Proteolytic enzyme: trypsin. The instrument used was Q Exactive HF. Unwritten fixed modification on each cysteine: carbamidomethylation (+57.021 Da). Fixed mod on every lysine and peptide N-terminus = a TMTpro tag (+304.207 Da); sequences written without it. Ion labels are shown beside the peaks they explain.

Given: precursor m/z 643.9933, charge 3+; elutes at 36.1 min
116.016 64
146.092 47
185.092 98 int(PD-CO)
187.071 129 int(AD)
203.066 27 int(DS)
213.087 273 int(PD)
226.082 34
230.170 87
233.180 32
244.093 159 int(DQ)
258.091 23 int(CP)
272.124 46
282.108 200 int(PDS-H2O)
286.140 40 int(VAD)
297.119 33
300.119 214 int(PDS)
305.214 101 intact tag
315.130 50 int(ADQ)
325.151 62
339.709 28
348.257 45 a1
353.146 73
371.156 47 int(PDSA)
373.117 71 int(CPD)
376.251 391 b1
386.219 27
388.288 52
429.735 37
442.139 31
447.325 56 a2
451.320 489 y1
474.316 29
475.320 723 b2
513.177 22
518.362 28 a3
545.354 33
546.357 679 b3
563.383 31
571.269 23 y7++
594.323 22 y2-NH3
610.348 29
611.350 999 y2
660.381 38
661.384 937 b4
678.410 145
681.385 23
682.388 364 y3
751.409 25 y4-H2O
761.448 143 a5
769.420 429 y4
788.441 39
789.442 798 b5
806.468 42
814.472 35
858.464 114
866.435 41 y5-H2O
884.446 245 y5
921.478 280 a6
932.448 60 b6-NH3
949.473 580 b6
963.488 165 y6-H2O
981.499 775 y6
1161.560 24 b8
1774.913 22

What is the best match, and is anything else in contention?
1) AVADQCPDSACK: 99%

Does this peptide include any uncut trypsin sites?
It has none.

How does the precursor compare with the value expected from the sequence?
Compared with the calculated m/z (643.9933), the error amounts to 0.0 ppm.